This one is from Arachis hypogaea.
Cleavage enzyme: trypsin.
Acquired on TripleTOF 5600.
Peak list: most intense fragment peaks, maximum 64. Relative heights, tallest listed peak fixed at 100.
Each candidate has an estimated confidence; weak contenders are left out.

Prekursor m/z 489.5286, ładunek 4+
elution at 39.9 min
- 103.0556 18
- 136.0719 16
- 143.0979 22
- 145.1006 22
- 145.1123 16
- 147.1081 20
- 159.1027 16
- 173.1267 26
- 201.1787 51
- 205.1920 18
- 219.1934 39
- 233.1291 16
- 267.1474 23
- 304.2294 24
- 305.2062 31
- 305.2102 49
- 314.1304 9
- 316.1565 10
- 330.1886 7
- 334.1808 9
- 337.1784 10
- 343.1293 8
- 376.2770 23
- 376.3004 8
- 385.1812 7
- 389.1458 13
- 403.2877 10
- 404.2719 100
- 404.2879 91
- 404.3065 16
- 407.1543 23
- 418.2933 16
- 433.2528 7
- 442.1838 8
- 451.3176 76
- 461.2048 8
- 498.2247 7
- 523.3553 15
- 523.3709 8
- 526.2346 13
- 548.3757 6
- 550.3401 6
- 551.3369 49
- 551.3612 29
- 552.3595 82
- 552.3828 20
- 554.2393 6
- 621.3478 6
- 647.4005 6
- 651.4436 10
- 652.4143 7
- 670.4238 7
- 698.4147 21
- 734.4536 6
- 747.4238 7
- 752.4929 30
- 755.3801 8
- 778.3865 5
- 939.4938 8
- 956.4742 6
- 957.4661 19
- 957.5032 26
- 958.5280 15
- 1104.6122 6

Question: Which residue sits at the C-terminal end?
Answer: Lysine, written K.

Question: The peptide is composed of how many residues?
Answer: The peptide is 12 residues long.

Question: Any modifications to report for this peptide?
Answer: Yes, specifically an iTRAQ 8-plex tag on the N-terminus and an iTRAQ 8-plex tag on K12.

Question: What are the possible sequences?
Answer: (itraq8)-VFFGSDFVTVTK(itraq8) - high, 99%

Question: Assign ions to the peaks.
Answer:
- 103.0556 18 [none]
- 136.0719 16 [none]
- 143.0979 22 [none]
- 145.1006 22 [none]
- 145.1123 16 [none]
- 147.1081 20 [none]
- 159.1027 16 [none]
- 173.1267 26 [none]
- 201.1787 51 [none]
- 205.1920 18 [none]
- 219.1934 39 [none]
- 233.1291 16 [none]
- 267.1474 23 [none]
- 304.2294 24 [none]
- 305.2062 31 [none]
- 305.2102 49 [tag ion]
- 314.1304 9 [none]
- 316.1565 10 [none]
- 330.1886 7 [none]
- 334.1808 9 [none]
- 337.1784 10 [none]
- 343.1293 8 [none]
- 376.2770 23 [a1]
- 376.3004 8 [none]
- 385.1812 7 [none]
- 389.1458 13 [none]
- 403.2877 10 [none]
- 404.2719 100 [none]
- 404.2879 91 [b1]
- 404.3065 16 [none]
- 407.1543 23 [internal FGSD]
- 418.2933 16 [none]
- 433.2528 7 [none]
- 442.1838 8 [none]
- 451.3176 76 [y1]
- 461.2048 8 [none]
- 498.2247 7 [none]
- 523.3553 15 [a2]
- 523.3709 8 [none]
- 526.2346 13 [none]
- 548.3757 6 [none]
- 550.3401 6 [none]
- 551.3369 49 [none]
- 551.3612 29 [b2]
- 552.3595 82 [y2]
- 552.3828 20 [none]
- 554.2393 6 [none]
- 621.3478 6 [none]
- 647.4005 6 [none]
- 651.4436 10 [y3]
- 652.4143 7 [none]
- 670.4238 7 [a3]
- 698.4147 21 [b3]
- 734.4536 6 [y4-H2O]
- 747.4238 7 [none]
- 752.4929 30 [y4]
- 755.3801 8 [none]
- 778.3865 5 [none]
- 939.4938 8 [b6-H2O]
- 956.4742 6 [none]
- 957.4661 19 [none]
- 957.5032 26 [b6]
- 958.5280 15 [none]
- 1104.6122 6 [b7]